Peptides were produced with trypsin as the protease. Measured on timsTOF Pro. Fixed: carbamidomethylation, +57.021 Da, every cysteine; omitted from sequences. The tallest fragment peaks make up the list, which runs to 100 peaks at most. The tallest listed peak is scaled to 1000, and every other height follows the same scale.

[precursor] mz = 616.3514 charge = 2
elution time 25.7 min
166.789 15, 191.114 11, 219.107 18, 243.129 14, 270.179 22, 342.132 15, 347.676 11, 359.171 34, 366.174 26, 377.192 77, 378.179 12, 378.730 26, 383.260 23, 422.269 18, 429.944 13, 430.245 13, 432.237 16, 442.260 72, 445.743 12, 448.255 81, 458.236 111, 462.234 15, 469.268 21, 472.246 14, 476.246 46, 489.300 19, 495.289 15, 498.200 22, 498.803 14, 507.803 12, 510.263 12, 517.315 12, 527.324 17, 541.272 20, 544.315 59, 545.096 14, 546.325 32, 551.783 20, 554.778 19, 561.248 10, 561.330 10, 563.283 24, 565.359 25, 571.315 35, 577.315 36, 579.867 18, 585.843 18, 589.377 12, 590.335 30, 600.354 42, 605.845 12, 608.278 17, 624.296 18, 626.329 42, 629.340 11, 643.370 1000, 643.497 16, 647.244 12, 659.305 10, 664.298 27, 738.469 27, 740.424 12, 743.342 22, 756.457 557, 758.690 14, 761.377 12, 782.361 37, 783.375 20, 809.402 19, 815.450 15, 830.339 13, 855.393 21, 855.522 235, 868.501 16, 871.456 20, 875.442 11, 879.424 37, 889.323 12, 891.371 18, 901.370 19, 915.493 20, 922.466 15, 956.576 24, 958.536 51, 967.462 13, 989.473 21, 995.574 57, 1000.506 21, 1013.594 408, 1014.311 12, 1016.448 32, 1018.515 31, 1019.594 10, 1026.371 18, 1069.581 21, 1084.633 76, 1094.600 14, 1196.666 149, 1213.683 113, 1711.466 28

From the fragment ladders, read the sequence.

A precursor at m/z 616.3514 with charge 2+ means a neutral mass of 1230.688 Da.

y series, C-terminal end first, starting from the mass of water plus a proton (19.018):
y? 489.300: +470.282 = unidentified residues
y? 546.325: +57.025 = G
y? 643.370: +97.045 = P
y? 756.457: +113.087 = L/I
y? 855.522: +99.065 = V
y? 956.576: +101.054 = T
y? 1013.594: +57.018 = G
y? 1084.633: +71.039 = A
Subtracting the last y ion from MH+: 147.06 = F

b series | from N-terminus | start H+ (1.007):
b? 476.246: +475.239 = unidentified residues
b? 871.456: +395.210 = unidentified residues
The last b ion falls 342.23 short of MH+ minus water, which corresponds to unidentified residues

b 871.456 plus y 489.300 differs from the neutral mass plus two protons by 128.05 = Q

From these steps alone: FAGTVLPGQ<gap 342.23>. Any L could be I.

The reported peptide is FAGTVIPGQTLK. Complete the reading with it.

TLK accounts for the 342.23 gap (calc. 342.227).
The whole peptide comes to 1230.697 Da, against 1230.688 measured.

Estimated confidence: firm, 99%
Explained peaks:
y6 643.370
y7 756.457
y10 1013.594
y8 855.522
b5-H2O 458.236
a5 448.255
y11 1084.633
y10-H2O 995.574
b5 476.246
b6-H2O 571.315
b4-H2O 359.171
y5 546.325
y7++ 378.730
y9 956.576
b9 871.456
y4 489.300
a2 191.114